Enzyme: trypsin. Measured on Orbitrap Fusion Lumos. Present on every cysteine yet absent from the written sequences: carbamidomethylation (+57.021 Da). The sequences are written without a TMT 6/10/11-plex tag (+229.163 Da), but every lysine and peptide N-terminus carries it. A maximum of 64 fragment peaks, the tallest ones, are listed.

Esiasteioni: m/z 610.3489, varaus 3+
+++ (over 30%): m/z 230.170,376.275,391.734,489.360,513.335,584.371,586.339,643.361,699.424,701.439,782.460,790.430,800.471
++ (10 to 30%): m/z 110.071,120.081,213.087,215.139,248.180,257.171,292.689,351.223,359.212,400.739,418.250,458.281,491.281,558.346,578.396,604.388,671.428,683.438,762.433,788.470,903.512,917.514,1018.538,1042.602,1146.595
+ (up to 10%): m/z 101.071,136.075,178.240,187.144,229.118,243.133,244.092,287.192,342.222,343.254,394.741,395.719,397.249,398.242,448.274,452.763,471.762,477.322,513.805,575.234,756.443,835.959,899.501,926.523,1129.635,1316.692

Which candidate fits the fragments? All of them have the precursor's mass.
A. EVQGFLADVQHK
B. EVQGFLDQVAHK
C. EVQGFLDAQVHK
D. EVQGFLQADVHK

EVQGFLDQVAHK, choice B. Match counts for b and y ions: 11 for A, 17 for B, 12 for C and 11 for D.

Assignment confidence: 0.99
Marked peaks:
- 101.07: imm(Q)
- 110.07: imm(H)
- 120.08: imm(F)
- 229.12: LD internal
- 230.17: cleaved tag
- 244.09: DQ internal
- 257.17: y2 2+
- 292.69: y3 2+
- 342.22: y4 2+
- 359.21: b1
- 376.28: y1
- 458.28: b2
- 513.34: y2
- 558.35: a3
- 584.37: y3
- 586.34: b3
- 643.36: b4
- 683.44: y4
- 762.43: a5
- 790.43: b5
- 903.51: b6
- 926.52: y6
- 1018.54: b7
- 1146.60: b8
- 1316.69: b10
Apparently also in the isolation window: STPAITLESPDIK, 3+, precursor 610.69. Ions: b2 418.25, y2 489.36, y3 604.39, b5 699.42, y4 701.44, y5 788.47, b6 800.47, y6 917.51, b8 1042.60, b9 1129.64